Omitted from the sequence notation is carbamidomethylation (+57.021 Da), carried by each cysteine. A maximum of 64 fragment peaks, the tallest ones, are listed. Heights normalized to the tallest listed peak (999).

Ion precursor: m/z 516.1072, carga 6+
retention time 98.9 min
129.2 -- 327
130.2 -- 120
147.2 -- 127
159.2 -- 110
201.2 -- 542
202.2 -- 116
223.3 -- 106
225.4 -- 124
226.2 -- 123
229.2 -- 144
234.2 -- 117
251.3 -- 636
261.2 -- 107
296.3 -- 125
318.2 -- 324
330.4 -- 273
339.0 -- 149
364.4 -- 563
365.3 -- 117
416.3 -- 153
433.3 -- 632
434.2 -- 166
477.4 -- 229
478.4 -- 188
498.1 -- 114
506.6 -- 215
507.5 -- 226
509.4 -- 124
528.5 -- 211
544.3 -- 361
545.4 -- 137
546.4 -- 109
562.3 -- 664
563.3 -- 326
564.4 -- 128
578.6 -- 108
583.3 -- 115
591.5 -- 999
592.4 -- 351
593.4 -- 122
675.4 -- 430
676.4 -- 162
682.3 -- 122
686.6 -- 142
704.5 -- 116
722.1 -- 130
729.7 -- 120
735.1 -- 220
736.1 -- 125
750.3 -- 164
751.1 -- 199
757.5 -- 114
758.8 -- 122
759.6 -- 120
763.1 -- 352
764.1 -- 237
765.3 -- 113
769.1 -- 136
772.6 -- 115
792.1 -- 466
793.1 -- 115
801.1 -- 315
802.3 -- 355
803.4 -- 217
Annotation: 147.2 is y1+ | 261.2 is y2+ | 318.2 is y3+ | 433.3 is y4+ | 562.3 is y5+ | 675.4 is y6+ | 251.3 is b2+ | 364.4 is b3+ | 477.4 is b4+ | 591.5 is b5+ | 296.3 is b5++ | 704.5 is b6+ | 129.2 is y1-H2O+ | 416.3 is y4-NH3+ | 223.3 is a2+ | 365.3 is b3+ iso1 | 434.2 is y4+ iso1 | 563.3 is y5+ iso1 | 592.4 is b5+ iso1 | 676.4 is y6+ iso1
Rank 1: LHLLNIGGSQDIHVVHFHGQTLLEN(+0.98)GNK
Estimated confidence: 0.90
Lower-ranked matches: LHLLNIGGSQDIHVVHFHGQTLLENGN(+0.98)K 0.05
Molecular formula: C137H215N41O41
Calculated mass: 3090.5999 Da
Error: -0.1 ppm
Explained intensity: 46%
Bond coverage: 11 of 27
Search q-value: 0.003
Protein: Coagulation factor V (F5, P12259)
Taxon: Homo sapiens

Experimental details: Biological source: Homo sapiens. Experimental condition: material: neuron-derived exosomes from blood plasma; clinical group: Parkinson disease; extract: L1CAM immunocapture, S-trap tryptic digest. The proteins were cleaved with trypsin. MS2 spectra: HCD, acquired on Orbitrap Fusion. Fragment tolerance: 0.5 m/z.